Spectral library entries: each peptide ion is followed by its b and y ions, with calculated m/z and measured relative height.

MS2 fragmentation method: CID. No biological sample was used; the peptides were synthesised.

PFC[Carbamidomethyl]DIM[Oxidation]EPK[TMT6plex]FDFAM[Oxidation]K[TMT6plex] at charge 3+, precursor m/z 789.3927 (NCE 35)
1061.525; 0.464 y13^2
1006.401; 0.018 b8
1003.512; 0.089 y6
995.951; 0.054 b14^2
981.509; 0.232 y12^2
923.996; 0.196 y11^2
922.433; 0.143 b13^2
909.348; 0.143 b7
886.915; 0.089 b12^2
867.454; 0.554 y10^2
856.444; 0.125 y5
813.381; 0.339 b11^2
793.936; 0.054 y9^2
755.867; 0.179 b10^2
741.417; 0.339 y4
729.415; 1.000 y8^2
682.333; 0.107 b9^2
633.270; 0.179 b5
594.348; 0.125 y3
523.311; 0.089 y2
520.186; 0.214 b4
502.260; 0.054 y6^2
428.725; 0.018 y5^2
405.159; 0.071 b3
376.276; 0.214 y1
245.128; 0.036 b2

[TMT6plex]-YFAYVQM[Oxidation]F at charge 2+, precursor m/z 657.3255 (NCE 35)
1148.565; 0.037 b7
1001.529; 0.926 b6
921.417; 0.074 y7
873.471; 1.000 b5
774.402; 0.593 b4
703.312; 0.185 y5
611.339; 0.370 b3
540.249; 0.370 y4
441.180; 0.444 y3
393.234; 0.074 b1
313.122; 0.519 y2

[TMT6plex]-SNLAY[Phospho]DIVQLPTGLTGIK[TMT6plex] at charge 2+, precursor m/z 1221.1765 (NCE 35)
1898.024; 0.030 y15
1826.987; 0.030 y14
1794.924; 0.020 b14
1583.957; 0.040 y13
1468.930; 0.140 y12
1426.718; 0.480 b10
1355.846; 0.120 y11
1313.634; 0.310 b9
1256.778; 0.160 y10
1185.575; 0.280 b8
1128.719; 0.490 y9
1086.507; 0.220 b7
1063.079; 0.010 y17^2
1015.635; 1.000 y8
973.423; 0.260 b6
918.582; 0.040 y7
858.396; 0.050 b5
817.534; 0.060 y6
760.513; 0.020 y5
734.969; 0.050 y12^2
647.429; 0.070 y4
615.366; 0.050 b4
546.381; 0.060 y3
544.329; 0.040 b3
489.360; 0.010 y2
431.245; 0.020 b2
376.276; 0.070 y1

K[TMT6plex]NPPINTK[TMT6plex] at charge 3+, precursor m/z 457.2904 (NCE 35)
801.503; 0.027 y5
704.450; 0.027 y4
591.366; 0.162 y3
497.798; 0.108 b7^2
477.323; 0.081 y2
472.308; 0.676 b2
449.782; 1.000 y6^2
447.274; 0.162 b6^2
401.255; 0.027 y5^2
390.252; 0.270 b5^2
376.276; 0.189 y1
333.710; 0.189 b4^2
285.184; 0.027 b3^2

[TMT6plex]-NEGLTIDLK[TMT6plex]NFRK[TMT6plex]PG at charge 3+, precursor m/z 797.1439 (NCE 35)
1417.904; 0.010 y8
1109.170; 0.150 b13^2
1085.604; 0.020 b8
1023.609; 0.050 y14^2
972.520; 0.380 b7
959.088; 0.190 y13^2
947.562; 0.020 y6
930.541; 0.080 b12^2
874.035; 0.060 y11^2
857.493; 0.020 b6
852.490; 0.020 b11^2
833.519; 0.010 y5
823.511; 0.030 y10^2
778.956; 0.040 b10^2
766.969; 0.060 y9^2
744.409; 0.080 b5
721.935; 0.050 b9^2
709.456; 1.000 y8^2
686.451; 0.020 y4
652.914; 0.020 y7^2
643.361; 0.050 b4
530.277; 0.050 b3
474.285; 0.020 y6^2
473.256; 0.070 b2
344.213; 0.030 b1

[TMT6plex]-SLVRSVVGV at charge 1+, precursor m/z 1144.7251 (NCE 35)
1027.646; 1.000 b8
970.625; 0.702 b7
871.556; 0.316 b6
828.530; 0.228 y8
772.488; 0.228 b5
715.446; 0.158 y7
685.456; 0.772 b4
616.378; 0.140 y6
529.355; 0.614 b3
430.286; 0.438 b2

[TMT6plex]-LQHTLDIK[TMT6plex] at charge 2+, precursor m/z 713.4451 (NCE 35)
1083.636; 0.100 y7
1050.615; 0.120 b7
955.577; 0.250 y6
937.530; 0.910 b6
822.503; 0.090 b5
818.518; 0.220 y5
717.471; 0.030 y4
608.372; 0.140 b3
604.387; 0.150 y3
542.322; 0.010 y7^2
489.360; 1.000 y2
471.313; 0.290 b2
469.269; 0.020 b6^2
376.276; 0.220 y1
359.239; 0.010 y4^2
343.254; 0.150 b1

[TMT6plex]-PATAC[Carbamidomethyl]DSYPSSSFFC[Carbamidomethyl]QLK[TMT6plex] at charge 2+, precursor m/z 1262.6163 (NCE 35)
1954.888; 0.020 y14
1907.814; 0.020 b15
1794.857; 0.030 y13
1747.783; 0.020 b14
1679.830; 0.330 y12
1600.715; 0.030 b13
1592.798; 0.080 y11
1453.647; 0.030 b12
1429.735; 0.750 y10
1366.615; 0.030 b11
1332.682; 0.050 y9
1279.583; 0.020 b10
1245.650; 0.320 y8
1192.551; 0.050 b9
1158.618; 0.140 y7
1099.508; 0.020 y17^2
1095.498; 0.550 b8
1071.586; 0.110 y6
1063.990; 0.030 y16^2
932.435; 0.290 b7
924.517; 0.160 y5
845.402; 1.000 b6
777.449; 0.160 y4
730.376; 0.110 b5
715.371; 0.020 y10^2
617.418; 0.080 y3
570.345; 0.150 b4
499.308; 0.160 b3
489.360; 0.080 y2
398.260; 0.090 b2
376.276; 0.090 y1

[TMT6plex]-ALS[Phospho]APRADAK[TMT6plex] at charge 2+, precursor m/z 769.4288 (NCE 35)
1237.650; 0.010 y9
1162.582; 0.060 b9
1124.566; 0.050 y8
1091.545; 0.670 b8
976.518; 0.060 b7
957.568; 0.470 y7
905.481; 0.040 b6
886.531; 0.400 y6
789.478; 0.040 y5
749.380; 0.090 b5
652.327; 0.090 b4
633.377; 0.120 y4
619.329; 0.030 y9^2
581.290; 0.110 b3
562.787; 0.020 y8^2
562.340; 0.080 y3
546.276; 0.020 b8^2
479.288; 0.050 y7^2
447.313; 1.000 y2
414.291; 0.130 b2
376.276; 0.160 y1
301.207; 0.070 b1

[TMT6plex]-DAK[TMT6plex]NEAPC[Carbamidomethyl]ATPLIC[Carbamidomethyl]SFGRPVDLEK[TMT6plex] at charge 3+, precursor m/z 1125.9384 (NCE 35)
1860.025; 0.062 y14
1536.804; 0.062 y11
1516.783; 0.208 b10
1500.770; 0.125 b23^2
1415.735; 0.042 b9
1379.706; 1.000 b21^2
1376.774; 0.042 y10
1344.698; 0.042 b8
1322.193; 0.021 b20^2
1302.162; 0.042 y21^2
1289.741; 0.021 y9
1245.140; 0.062 y20^2
1224.132; 0.146 b18^2
1180.619; 0.292 y19^2
1146.082; 0.333 b17^2
1145.100; 0.125 y18^2
1142.673; 0.021 y8
1096.574; 0.042 y17^2
1087.615; 0.271 b6
1085.652; 0.021 y7
1044.037; 0.042 b15^2
1016.578; 0.396 b5
1000.521; 0.042 b14^2
981.040; 0.104 y15^2
930.516; 0.354 y14^2
929.551; 0.229 y6
920.506; 0.042 b13^2
887.535; 0.125 b4
863.964; 0.083 b12^2
825.448; 0.042 y12^2
773.492; 0.104 b3
768.906; 0.042 y11^2
758.895; 0.125 b10^2
733.429; 0.062 y4
708.371; 0.062 b9^2
688.890; 0.042 y10^2
672.853; 0.083 b8^2
618.402; 0.583 y3
544.311; 0.042 b6^2
508.792; 0.042 b5^2
505.318; 0.042 y2
376.276; 0.125 y1
345.197; 0.042 b1

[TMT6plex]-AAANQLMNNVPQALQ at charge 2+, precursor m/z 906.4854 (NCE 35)
1552.810; 0.030 b13
1481.773; 0.010 b12
1256.662; 1.000 b10
1255.646; 0.030 y11
1157.594; 0.050 b9
1127.588; 0.010 y10
1043.551; 0.040 b8
1014.504; 0.030 y9
929.508; 0.080 b7
883.463; 0.100 y8
798.467; 0.080 b6
769.420; 0.030 y7
685.383; 0.020 b5
655.377; 0.040 y6
557.324; 0.120 b4
556.309; 0.540 y5

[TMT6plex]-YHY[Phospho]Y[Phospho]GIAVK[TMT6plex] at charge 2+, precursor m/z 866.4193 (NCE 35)
1356.563; 1.000 b8
1339.605; 0.170 y8
1257.494; 0.500 b7
1202.546; 0.200 y7
1186.457; 0.440 b6
1073.373; 0.130 b5
1016.352; 0.100 b4
959.516; 0.110 y6
773.322; 0.110 b3
716.487; 0.170 y5
678.785; 0.010 b8^2
670.306; 0.140 y8^2
659.465; 0.100 y4
629.251; 0.030 b7^2
593.732; 0.020 b6^2
546.381; 0.510 y3
537.190; 0.020 b5^2
530.292; 0.230 b2
475.344; 0.470 y2
393.234; 0.310 b1
376.276; 0.920 y1
358.747; 0.030 y5^2

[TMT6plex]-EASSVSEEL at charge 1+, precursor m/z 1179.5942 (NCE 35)
1048.500; 1.000 b8
919.457; 0.560 b7
790.414; 0.260 b6
703.382; 0.420 b5
604.314; 0.310 b4
576.288; 0.050 y5
517.282; 0.140 b3
430.250; 0.100 b2
359.213; 0.070 b1

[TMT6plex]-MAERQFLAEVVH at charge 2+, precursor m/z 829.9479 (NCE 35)
1503.819; 0.330 b11
1404.751; 0.140 b10
1305.682; 0.110 b9
1298.685; 0.020 y11
1176.640; 0.050 b8
1105.603; 0.040 b7
1098.605; 0.030 y9
992.518; 0.020 b6
845.450; 0.010 b5
752.413; 1.000 b11^2
717.392; 0.020 b4
702.879; 0.940 b10^2
667.377; 0.010 y6
653.345; 0.470 b9^2
588.823; 0.060 b8^2
561.290; 0.040 b3
554.293; 0.020 y5
553.305; 0.030 b7^2
483.256; 0.010 y4
432.248; 0.010 b2
361.211; 0.010 b1
354.214; 0.020 y3
255.145; 0.020 y2